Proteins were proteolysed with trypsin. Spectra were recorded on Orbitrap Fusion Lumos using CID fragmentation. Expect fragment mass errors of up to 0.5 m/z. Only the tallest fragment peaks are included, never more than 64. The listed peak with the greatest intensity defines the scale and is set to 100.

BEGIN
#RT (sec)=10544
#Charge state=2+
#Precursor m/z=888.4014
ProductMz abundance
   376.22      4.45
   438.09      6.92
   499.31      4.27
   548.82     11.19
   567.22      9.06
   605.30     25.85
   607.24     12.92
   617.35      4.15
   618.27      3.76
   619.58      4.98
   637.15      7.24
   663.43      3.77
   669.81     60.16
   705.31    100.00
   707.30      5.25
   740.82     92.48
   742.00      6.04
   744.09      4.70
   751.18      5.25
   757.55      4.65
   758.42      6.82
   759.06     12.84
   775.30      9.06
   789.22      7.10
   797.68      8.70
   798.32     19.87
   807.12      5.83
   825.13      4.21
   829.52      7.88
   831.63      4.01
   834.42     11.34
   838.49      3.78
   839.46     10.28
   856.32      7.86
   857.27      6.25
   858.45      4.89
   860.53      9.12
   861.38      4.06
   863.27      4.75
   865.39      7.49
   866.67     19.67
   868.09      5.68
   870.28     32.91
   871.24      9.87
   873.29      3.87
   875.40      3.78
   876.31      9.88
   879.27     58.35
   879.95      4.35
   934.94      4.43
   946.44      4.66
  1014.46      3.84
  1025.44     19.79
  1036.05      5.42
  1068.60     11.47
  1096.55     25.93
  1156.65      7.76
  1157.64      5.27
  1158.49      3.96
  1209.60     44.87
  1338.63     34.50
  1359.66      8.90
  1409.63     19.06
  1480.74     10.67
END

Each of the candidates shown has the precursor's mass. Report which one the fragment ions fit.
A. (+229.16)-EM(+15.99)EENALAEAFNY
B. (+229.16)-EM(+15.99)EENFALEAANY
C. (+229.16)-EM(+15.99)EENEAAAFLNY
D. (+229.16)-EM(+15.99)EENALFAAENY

The answer is B, (+229.16)-EM(+15.99)EENFALEAANY.

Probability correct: 0.99
Fragment matches: [(438.09, "y(4)"), (567.22, "y(5)"), (607.24, "a(3)"), (617.35, "b(3)-H2O"), (860.53, "b(5)-H2O"), (879.27, "prec-H2O²⁺"), (1025.44, "b(6)"), (1068.60, "a(7)"), (1096.55, "b(7)"), (1209.60, "b(8)"), (1338.63, "b(9)"), (1409.63, "b(10)"), (1480.74, "b(11)")]